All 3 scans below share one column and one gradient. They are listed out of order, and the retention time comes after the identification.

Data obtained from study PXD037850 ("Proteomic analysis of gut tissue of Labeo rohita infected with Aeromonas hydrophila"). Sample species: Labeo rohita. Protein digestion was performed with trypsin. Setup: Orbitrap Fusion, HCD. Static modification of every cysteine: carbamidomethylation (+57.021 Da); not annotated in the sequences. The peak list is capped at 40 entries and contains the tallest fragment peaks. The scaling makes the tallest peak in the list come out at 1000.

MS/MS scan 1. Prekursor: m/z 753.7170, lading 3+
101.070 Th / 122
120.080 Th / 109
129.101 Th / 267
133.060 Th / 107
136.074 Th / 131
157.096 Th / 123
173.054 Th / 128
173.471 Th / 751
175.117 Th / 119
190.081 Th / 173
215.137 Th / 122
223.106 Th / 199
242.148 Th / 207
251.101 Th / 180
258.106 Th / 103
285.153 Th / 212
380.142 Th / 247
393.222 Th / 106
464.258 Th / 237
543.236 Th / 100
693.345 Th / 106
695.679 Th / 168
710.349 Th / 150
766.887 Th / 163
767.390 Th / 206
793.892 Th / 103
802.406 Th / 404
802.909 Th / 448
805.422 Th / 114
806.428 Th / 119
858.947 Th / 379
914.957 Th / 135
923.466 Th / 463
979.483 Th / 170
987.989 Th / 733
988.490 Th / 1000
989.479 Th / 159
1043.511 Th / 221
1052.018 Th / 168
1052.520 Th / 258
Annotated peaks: y_1 +R 175.12; y_3 +AF 393.22; y_4 +A 464.26; y_7 +NNL 805.42; y_12++ 710.35; y_13++ +L 766.89; y_14++ +A 802.41; y_15++ +I 858.95; y_16++ +E 923.47; y_17++ +E 987.99; y_18++ +Q 1052.02; b_1 +[+43.0058]-L 157.10; b_2 +Q 285.15; b_4 +EE 543.24; y_14-NH3++ 793.89; y_16-NH3++ 914.96; y_17-NH3++ 979.48; y_18-NH3++ 1043.51; a_1 129.10; int QE 258.11; Q immonium 101.07; F immonium 120.08; y_13++ M+1 767.39; y_14++ M+1 802.91; y_7 M+1 806.43; y_17++ M+1 988.49; y_18++ M+1 1052.52
Suggested sequence: [+43.0058]-LQEEIALREEAENNLAAFR (confidence 0.85)
RT: 92.8 min

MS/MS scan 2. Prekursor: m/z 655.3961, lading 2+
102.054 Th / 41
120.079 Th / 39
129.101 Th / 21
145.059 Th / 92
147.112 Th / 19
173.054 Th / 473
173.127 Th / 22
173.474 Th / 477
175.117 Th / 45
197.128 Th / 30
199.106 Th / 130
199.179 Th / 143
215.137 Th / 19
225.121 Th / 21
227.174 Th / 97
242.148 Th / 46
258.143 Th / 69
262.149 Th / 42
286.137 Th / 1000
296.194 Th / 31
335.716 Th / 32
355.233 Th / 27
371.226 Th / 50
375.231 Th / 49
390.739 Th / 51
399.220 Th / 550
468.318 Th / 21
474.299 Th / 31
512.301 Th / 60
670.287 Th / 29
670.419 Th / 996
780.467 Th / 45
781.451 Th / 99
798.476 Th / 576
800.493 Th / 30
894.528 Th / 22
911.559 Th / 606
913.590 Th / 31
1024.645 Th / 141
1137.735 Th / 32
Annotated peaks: y_1 +R 175.12; y_2 +S 262.15; y_3 +I 375.23; y_4 +V 474.30; y_6 +PV 670.42; y_6++ 335.72; y_7 +Q 798.48; y_8 +L 911.56; y_9 +L 1024.65; y_10 +L 1137.74; b_1 +[+43.0058]-E 173.05; b_2 +L 286.14; b_3 +L 399.22; b_4 +L 512.30; y_7-H2O 780.47; y_7-NH3 781.45; y_7-H2O++ 390.74; y_8-NH3 894.53; a_1 145.06; a_2 258.14; a_3 371.23; int PV 197.13; int LL-CO 199.18; int LL 227.17; int LQ 242.15; int PVV 296.19; int LLQ 355.23; int LLLQ 468.32; E immonium 102.05
Suggested sequence: [+43.0058]-ELLLQPVVISR (confidence 0.90)
RT: 97.3 min

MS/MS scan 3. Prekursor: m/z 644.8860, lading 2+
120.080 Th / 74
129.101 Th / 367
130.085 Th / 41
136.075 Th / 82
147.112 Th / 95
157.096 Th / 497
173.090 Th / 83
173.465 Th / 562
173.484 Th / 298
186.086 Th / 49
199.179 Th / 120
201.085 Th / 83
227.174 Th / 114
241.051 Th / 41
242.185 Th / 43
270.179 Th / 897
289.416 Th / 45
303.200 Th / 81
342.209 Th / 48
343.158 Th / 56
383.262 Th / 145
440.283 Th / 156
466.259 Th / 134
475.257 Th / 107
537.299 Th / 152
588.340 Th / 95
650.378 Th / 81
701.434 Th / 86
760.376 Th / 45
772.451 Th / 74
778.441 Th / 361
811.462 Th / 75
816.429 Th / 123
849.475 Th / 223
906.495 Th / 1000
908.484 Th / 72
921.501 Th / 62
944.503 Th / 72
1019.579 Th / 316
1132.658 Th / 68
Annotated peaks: y_1 +K 147.11; y_3 +GV 303.20; y_4 +Y 466.26; y_5 +A 537.30; y_6 +L 650.38; y_8 +GA 778.44; y_9 +A 849.48; y_10 +G 906.50; y_11 +I 1019.58; y_12 +L 1132.66; b_1 +[+43.0058]-L 157.10; b_2 +L 270.18; b_3 +I 383.26; b_4 +G 440.28; y_1-NH3 130.09; a_1 129.10; a_2 242.19; int GAG 186.09; int LI-CO 199.18; int LI 227.17; Y immonium 136.08
Suggested sequence: [+43.0058]-LLIGAGALAYGVK (confidence 0.90)
RT: 99.8 min